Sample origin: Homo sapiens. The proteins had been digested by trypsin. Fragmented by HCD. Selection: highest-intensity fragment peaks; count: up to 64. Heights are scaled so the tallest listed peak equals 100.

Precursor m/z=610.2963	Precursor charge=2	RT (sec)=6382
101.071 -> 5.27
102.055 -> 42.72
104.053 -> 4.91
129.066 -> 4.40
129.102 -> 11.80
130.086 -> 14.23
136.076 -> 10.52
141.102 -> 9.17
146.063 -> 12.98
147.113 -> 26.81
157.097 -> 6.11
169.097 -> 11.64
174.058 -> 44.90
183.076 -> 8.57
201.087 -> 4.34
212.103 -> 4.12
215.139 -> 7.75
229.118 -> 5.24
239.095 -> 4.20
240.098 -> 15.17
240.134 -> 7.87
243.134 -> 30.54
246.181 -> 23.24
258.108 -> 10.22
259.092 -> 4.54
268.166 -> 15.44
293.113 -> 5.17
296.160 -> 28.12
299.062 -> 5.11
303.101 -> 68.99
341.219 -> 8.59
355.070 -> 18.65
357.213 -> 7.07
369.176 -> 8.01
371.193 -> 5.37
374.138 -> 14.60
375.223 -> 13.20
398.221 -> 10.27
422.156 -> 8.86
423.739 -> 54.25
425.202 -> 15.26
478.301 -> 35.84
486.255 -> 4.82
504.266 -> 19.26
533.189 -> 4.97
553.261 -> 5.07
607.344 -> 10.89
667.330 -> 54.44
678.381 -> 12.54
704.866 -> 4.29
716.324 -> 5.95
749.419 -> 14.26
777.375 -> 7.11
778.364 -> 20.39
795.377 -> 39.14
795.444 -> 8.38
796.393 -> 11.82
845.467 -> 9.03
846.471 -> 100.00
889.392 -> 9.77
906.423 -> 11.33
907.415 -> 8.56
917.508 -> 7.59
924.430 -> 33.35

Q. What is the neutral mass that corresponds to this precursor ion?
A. 1218.578 Da, obtained as 2 × (m/z − 1.00728).

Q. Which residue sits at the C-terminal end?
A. It is lysine (K).

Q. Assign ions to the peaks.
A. 101.071 -> Q immonium, 102.055 -> E immonium, 129.102 -> y1-H2O, 130.086 -> y1-NH3, 136.076 -> Y immonium, 147.113 -> y1, 183.076 -> b2, 246.181 -> y2, 268.166 -> a3, 296.160 -> b3, 357.213 -> y3-H2O, 371.193 -> internal LEQ, 375.223 -> y3, 422.156 -> internal YEE, 425.202 -> b4, 486.255 -> y4-H2O, 504.266 -> y4, 553.261 -> b5, 667.330 -> y5, 716.324 -> b6, 777.375 -> y6-H2O, 778.364 -> y6-NH3, 906.423 -> y7-H2O, 924.430 -> y7

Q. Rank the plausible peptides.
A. (-17.03)-QALEQYEEVK (near certain, 99%)